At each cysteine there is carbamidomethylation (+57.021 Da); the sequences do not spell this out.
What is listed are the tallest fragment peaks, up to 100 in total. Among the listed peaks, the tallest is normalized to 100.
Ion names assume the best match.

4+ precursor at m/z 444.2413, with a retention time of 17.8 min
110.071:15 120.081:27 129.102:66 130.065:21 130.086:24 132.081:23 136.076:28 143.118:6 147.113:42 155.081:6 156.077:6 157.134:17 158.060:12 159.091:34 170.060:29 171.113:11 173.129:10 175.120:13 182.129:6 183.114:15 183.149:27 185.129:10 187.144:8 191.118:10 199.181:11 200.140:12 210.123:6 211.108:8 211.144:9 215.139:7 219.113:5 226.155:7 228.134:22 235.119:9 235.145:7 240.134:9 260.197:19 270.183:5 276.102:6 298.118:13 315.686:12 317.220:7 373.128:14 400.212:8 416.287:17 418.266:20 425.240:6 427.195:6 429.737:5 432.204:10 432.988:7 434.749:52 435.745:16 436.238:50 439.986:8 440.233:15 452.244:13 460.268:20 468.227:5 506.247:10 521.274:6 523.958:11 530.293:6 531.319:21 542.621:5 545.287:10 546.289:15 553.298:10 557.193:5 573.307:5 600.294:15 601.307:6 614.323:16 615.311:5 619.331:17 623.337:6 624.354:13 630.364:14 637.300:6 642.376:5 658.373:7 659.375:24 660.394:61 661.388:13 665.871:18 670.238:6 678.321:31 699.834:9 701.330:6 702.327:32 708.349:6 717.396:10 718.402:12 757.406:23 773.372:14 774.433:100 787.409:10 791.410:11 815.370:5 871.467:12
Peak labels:
m/z 147.11: y1+
m/z 260.20: y2+
m/z 416.29: y4+
m/z 531.32: y5+
m/z 717.40: y6+
m/z 871.47: y8+
m/z 436.24: y8++
m/z 553.30: y10++
m/z 665.87: y12++
m/z 452.24: b7++
m/z 708.35: b12++
m/z 129.10: y1-H2O+
m/z 130.09: y1-NH3+
m/z 298.12: b2-H2O+
m/z 427.20: b3-NH3+
m/z 699.83: b12-NH3++
m/z 439.99: p-NH3++++
m/z 270.18: int. GVL
m/z 460.27: int. PKPH
m/z 110.07: immonium H
m/z 159.09: immonium W
m/z 440.23: p-NH3++++ 13C
Peptide call: WEKPKPHPGWN[Deamidated]GVLK
Probability correct: 0.99
Modifications: deamidation on N11
Chemical formula: C85H124N22O20
Mass error: -0.1 ppm
Share of listed intensity explained: 28%
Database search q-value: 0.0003
Residues the ladder does not order: W1-K3, P4-K5, P6-H7, P8-G9

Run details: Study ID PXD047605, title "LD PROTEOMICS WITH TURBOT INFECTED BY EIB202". The biological material was derived from Scophthalmus maximus. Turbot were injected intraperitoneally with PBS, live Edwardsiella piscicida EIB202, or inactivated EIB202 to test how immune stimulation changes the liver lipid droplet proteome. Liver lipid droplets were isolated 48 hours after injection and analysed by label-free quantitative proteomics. Liver homogenised in sucrose buffer, lipid droplets purified by ultracentrifugation and washing, proteins extracted; 4D label-free LC-MS/MS on Q Exactive HF. Sample conditions: material: liver lipid droplets; time: 48 hours post-injection; treatment: PBS injection (control). The digesting enzyme was trypsin. Instrument: Q Exactive HF, HCD.